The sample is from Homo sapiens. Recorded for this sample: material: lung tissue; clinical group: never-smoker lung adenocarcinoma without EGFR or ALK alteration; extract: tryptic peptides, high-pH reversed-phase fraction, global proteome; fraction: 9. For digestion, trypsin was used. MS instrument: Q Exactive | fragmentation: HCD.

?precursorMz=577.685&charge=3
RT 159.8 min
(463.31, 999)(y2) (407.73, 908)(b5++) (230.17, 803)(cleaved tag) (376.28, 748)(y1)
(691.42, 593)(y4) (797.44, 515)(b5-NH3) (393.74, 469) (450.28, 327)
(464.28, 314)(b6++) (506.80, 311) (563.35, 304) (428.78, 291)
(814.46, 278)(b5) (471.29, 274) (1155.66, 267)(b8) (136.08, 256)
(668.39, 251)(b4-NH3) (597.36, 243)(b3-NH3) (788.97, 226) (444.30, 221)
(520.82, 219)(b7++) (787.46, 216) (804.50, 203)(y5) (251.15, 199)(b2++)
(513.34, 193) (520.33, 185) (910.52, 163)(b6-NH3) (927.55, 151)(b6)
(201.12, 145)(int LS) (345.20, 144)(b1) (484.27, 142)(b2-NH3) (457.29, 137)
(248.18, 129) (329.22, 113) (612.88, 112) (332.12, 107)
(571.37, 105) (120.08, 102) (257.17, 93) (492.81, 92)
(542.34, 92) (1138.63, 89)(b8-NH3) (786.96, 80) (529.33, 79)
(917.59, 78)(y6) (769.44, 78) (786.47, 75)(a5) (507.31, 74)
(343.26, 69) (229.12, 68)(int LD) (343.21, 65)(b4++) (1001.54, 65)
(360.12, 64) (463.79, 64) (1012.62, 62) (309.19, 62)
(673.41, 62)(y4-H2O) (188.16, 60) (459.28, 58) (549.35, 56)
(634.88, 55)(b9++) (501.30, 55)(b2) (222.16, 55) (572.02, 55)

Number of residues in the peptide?
It has 11 residues.

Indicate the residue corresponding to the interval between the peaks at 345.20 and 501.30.
Observed 156.10, residue mass 156.10, matched to arginine (R).

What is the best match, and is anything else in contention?
[+229.1629]-DRLAELLDLSK[+229.1629] (0.99)

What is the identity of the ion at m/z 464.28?
m/z 464.28 = b6++; the first 6 residues (DRLAEL), charge 2+.

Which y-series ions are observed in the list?
y1, y2, y4, y5 and y6.